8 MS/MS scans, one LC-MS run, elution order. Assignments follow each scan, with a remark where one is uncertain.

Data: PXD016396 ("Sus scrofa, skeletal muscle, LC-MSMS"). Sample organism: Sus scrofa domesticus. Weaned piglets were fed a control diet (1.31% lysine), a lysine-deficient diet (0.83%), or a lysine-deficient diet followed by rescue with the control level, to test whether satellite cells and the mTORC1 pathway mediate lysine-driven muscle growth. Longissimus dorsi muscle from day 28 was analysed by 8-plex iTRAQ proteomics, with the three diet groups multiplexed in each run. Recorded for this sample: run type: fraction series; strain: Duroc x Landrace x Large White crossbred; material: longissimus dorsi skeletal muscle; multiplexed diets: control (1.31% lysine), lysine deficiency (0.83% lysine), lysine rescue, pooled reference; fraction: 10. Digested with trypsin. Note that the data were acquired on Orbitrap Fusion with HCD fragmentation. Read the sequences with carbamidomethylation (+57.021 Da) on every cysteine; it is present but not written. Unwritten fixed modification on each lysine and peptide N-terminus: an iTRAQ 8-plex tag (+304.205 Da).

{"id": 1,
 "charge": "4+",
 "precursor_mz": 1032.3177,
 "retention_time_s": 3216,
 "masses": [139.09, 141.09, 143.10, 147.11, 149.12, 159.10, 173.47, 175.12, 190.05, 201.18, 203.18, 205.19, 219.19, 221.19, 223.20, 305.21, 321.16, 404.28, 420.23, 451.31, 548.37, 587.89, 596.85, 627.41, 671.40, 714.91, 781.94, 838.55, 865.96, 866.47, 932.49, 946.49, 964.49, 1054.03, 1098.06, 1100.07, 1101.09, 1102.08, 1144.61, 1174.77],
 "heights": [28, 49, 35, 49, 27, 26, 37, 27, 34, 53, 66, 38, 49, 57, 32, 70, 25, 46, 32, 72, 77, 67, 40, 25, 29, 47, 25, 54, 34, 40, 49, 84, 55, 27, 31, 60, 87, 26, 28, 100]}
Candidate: TKPPCPICPACESPGPSVFIFPPKPK picked at isotope +1
Est. probability: 90%
Identified fragments: [(451.31, "y1"), (548.37, "y2"), (1174.77, "y5"), (587.89, "y5²⁺"), (838.55, "b2"), (596.85, "b5²⁺"), (781.94, "b8²⁺"), (1054.03, "b13²⁺"), (627.41, "int KPP")]

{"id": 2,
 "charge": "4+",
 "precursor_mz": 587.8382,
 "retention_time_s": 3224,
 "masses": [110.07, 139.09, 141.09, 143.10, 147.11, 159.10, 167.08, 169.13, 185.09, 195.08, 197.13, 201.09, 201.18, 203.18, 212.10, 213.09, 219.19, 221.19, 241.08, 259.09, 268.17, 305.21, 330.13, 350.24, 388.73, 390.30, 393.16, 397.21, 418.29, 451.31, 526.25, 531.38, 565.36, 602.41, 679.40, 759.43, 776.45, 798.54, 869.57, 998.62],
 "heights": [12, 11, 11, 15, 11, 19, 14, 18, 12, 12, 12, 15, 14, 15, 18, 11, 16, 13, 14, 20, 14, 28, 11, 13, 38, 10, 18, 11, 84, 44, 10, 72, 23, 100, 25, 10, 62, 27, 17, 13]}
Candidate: LIAPVAEEETTIPNNK picked at isotope +1
Est. probability: 99%
Identified fragments: [(451.31, "y1"), (565.36, "y2"), (679.40, "y3"), (776.45, "y4"), (388.73, "y4²⁺"), (418.29, "b1"), (531.38, "b2"), (602.41, "b3"), (798.54, "b5"), (869.57, "b6"), (998.62, "b7"), (759.43, "y4-NH3"), (390.30, "a1"), (169.13, "int PV-CO"), (197.13, "int PV"), (201.09, "int AE"), (212.10, "int PN"), (241.08, "int EE-H2O"), (259.09, "int EE"), (268.17, "int APV"), (330.13, "int AEE")]

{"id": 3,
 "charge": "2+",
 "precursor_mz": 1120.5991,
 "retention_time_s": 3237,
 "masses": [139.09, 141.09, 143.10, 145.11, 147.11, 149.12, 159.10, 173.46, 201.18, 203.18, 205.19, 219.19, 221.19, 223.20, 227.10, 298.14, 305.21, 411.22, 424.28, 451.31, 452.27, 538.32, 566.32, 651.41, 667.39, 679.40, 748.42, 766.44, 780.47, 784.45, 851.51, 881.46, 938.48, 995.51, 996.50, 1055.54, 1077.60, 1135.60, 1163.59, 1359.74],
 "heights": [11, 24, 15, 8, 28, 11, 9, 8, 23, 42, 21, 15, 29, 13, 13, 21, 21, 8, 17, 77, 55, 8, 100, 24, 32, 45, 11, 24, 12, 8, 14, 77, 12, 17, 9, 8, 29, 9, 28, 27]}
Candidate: FNISN[Deamidated]GGPAPEAITDK
Est. probability: 99%
Identified fragments: [(451.31, "y1"), (667.39, "y3"), (780.47, "y4"), (851.51, "y5"), (1077.60, "y7"), (1359.74, "y11"), (566.32, "b2"), (679.40, "b3"), (766.44, "b4"), (881.46, "b5"), (938.48, "b6"), (995.51, "b7"), (1163.59, "b9"), (748.42, "b4-H2O"), (424.28, "a1"), (538.32, "a2"), (651.41, "a3"), (1135.60, "a9"), (227.10, "int PE"), (298.14, "int APE"), (411.22, "int PEAI")]

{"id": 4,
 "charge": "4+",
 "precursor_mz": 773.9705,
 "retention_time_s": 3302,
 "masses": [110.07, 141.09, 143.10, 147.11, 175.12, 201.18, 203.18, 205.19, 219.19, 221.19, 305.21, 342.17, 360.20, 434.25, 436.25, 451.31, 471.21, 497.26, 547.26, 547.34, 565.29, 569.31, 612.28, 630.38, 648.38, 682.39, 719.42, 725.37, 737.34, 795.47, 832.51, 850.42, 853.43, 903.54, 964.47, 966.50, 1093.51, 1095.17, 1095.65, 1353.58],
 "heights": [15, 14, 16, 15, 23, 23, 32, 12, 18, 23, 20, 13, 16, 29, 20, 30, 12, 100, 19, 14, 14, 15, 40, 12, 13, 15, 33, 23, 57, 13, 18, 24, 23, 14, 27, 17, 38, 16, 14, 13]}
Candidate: EITALAPSTMKIKIIAPPER picked at isotope +1
Est. probability: 99%
Identified fragments: [(175.12, "y1"), (569.31, "y5"), (682.39, "y6"), (795.47, "y7"), (1095.17, "y14²⁺"), (434.25, "b1"), (547.34, "b2"), (648.38, "b3"), (719.42, "b4"), (832.51, "b5"), (903.54, "b6"), (630.38, "b3-H2O")]

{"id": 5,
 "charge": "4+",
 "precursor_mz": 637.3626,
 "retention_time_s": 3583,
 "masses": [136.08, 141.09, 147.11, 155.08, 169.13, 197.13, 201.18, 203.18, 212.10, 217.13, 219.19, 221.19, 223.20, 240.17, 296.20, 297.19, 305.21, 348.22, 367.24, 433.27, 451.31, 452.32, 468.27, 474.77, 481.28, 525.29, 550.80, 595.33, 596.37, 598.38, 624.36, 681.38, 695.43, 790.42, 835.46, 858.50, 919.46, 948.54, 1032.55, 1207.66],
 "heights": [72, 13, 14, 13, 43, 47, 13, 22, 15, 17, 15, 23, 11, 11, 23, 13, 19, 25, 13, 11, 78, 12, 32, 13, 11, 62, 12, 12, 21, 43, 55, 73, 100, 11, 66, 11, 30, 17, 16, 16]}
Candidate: YGVGPGITSAPVVANYPFK picked at isotope +1
Est. probability: 98%
Identified fragments: [(451.31, "y1"), (598.38, "y2"), (695.43, "y3"), (348.22, "y3²⁺"), (858.50, "y4"), (468.27, "b1"), (525.29, "b2"), (624.36, "b3"), (681.38, "b4"), (835.46, "b6"), (948.54, "b7"), (1207.66, "b10"), (596.37, "a3"), (155.08, "int GP"), (169.13, "int PV-CO"), (197.13, "int PV"), (212.10, "int GPG"), (296.20, "int PVV"), (481.28, "int PVVAN"), (136.08, "imm. Y")]

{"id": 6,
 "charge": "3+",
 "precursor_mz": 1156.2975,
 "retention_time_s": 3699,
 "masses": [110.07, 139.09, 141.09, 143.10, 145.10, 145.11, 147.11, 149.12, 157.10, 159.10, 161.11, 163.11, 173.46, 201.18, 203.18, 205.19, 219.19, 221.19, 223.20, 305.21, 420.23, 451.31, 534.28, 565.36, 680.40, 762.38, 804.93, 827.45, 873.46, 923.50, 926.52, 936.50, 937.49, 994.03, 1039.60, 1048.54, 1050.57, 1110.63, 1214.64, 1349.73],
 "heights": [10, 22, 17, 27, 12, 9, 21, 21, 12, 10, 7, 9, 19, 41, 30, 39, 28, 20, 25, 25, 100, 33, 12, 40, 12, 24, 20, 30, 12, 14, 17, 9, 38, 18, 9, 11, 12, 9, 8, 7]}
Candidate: N[Deamidated]NIDKLEGDHQLIQEALVFDNK
Est. probability: 90%
Close rivals: NN[Deamidated]IDKLEGDHQLIQEALVFDNK, 5%
Identified fragments under the best match: [(451.31, "y1"), (565.36, "y2"), (680.40, "y3"), (827.45, "y4"), (926.52, "y5"), (1039.60, "y6"), (1110.63, "y7"), (420.23, "b1"), (534.28, "b2"), (762.38, "b4"), (804.93, "b9²⁺"), (873.46, "b10²⁺"), (937.49, "b11²⁺"), (994.03, "b12²⁺"), (1050.57, "b13²⁺"), (1214.64, "b16²⁺"), (1349.73, "y9-H2O"), (110.07, "imm. H")]

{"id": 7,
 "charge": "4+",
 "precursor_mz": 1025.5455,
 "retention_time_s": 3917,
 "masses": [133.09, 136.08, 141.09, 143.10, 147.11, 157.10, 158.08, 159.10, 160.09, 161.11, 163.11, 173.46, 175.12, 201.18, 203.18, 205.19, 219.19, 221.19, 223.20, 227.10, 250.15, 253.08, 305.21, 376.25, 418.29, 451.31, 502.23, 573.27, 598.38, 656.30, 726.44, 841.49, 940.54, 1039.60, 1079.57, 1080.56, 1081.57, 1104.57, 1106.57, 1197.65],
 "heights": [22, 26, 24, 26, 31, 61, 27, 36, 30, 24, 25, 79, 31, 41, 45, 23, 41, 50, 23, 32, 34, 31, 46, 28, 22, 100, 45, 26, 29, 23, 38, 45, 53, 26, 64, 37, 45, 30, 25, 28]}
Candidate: MQGTLEDQIISANPLLEAFGNAKTVRNDNSSR picked at isotope +1
Est. probability: 40%
Close rivals: MQGTLEDQIISANPLLEAFGNAKTVRN[Deamidated]DNSSR, 5%; MQGTLEDQIISANPLLEAFGN[Deamidated]AKTVRNDNSSR, 5%; MQGTLEDQIISANPLLEAFGNAKTVRNDN[Deamidated]SSR, 5%
Identified fragments under the best match: [(175.12, "y1")]

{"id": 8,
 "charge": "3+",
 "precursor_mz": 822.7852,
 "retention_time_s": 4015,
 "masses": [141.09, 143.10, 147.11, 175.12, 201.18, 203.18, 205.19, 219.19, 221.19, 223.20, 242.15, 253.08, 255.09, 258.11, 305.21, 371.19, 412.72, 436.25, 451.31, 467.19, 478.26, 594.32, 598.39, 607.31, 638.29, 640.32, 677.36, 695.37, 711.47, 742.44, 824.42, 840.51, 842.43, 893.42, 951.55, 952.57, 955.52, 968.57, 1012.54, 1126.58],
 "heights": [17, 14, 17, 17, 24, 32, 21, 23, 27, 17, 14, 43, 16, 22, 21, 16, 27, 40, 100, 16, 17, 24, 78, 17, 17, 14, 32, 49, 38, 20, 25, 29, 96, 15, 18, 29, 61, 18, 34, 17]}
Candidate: MSATFIGNSTAIQELFK
Est. probability: 65%
Close rivals: M[Oxidation]AATFIGNSTAIQELFK, 35%
Identified fragments under the best match: [(451.31, "y1"), (598.39, "y2"), (711.47, "y3"), (840.51, "y4"), (968.57, "y5"), (436.25, "b1"), (594.32, "b3"), (695.37, "b4"), (842.43, "b5"), (955.52, "b6"), (1012.54, "b7"), (1126.58, "b8"), (951.55, "y5-NH3"), (677.36, "b4-H2O"), (824.42, "b5-H2O"), (242.15, "int IQ"), (258.11, "int QE"), (371.19, "int IQE")]